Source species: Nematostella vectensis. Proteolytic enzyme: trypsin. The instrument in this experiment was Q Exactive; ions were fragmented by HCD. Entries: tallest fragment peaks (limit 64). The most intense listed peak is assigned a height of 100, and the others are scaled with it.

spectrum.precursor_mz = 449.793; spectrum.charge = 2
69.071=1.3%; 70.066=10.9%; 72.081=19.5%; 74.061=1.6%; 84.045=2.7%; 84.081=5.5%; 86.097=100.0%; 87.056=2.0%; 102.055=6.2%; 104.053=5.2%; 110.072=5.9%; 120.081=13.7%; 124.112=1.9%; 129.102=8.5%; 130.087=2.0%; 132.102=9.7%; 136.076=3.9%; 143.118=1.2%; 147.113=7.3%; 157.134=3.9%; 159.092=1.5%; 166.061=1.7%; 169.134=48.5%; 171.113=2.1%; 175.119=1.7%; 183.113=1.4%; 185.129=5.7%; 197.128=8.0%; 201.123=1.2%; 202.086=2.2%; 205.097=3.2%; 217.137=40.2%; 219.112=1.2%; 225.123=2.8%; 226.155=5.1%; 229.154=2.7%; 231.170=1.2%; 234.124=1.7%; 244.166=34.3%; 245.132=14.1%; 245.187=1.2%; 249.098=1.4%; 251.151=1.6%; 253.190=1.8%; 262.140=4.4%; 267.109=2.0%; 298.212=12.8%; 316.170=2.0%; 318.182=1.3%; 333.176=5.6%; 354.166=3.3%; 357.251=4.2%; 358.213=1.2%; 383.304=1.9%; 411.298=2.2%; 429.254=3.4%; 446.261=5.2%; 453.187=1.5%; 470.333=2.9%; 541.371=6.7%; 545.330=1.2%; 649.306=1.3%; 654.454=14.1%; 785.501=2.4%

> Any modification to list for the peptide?
No.

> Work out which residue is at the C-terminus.
Lysine, K.

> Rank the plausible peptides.
1. LMLALLPK (99%)

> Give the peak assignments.
y1 (147.113) | y2 (244.166) | y3 (357.251) | y4 (470.333) | y5 (541.371) | y6 (654.454) | y7 (785.501) | b2 (245.132) | b3 (358.213) | b4 (429.254) | y1-H2O (129.102) | y1-NH3 (130.087) | y2-H2O (226.155) | a2 (217.137) | int LA-CO (157.134) | int LA (185.129) | int LAL (298.212) | int MLA (316.170) | int LALL (411.298) | imm(P) (70.066) | imm(K-NH3) (84.081) | imm(L/I) (86.097) | imm(M) (104.053)